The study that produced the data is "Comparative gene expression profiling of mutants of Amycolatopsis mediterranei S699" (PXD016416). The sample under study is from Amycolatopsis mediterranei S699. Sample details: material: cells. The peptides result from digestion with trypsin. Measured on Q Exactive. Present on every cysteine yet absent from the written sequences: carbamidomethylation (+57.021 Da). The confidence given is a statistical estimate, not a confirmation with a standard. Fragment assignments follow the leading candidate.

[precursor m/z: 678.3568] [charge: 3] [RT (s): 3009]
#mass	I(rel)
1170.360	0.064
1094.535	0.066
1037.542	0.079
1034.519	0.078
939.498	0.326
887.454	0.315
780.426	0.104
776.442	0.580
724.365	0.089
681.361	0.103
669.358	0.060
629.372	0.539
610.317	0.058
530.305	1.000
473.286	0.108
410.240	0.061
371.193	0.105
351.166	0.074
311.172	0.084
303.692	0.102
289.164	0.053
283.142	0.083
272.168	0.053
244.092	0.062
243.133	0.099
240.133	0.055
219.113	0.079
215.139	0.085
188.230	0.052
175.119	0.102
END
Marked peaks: 175.119 is y1, 215.139 is a2, 240.133 is int. PAA, 243.133 is b2, 244.092 is int. NE, 289.164 is y2, 311.172 is int. PAAA, 371.193 is b3, 410.240 is int. PAAAV, 473.286 is y4, 530.305 is y5, 610.317 is b6, 629.372 is y6, 681.361 is b7, 776.442 is y7, 780.426 is b8, 887.454 is y17-NH3^2+, 939.498 is y8, 1094.535 is b11
Top candidate: LEQPAAAVANEYFVGAINR
Reliability: confident, 99%
PTMs: none
Molecular formula: C91H141N25O28
Calculated mass: 2032.0378 Da
Error: +5.3 ppm
Bond coverage: 12 of 18
Protein: Hydrolase (RAM_34090, A0A9R0P329)
Protein positions: 172-190
Species: Amycolatopsis mediterranei
Stretches of unproven order: L1-E2, P4-A6, A9-E11, A16-I17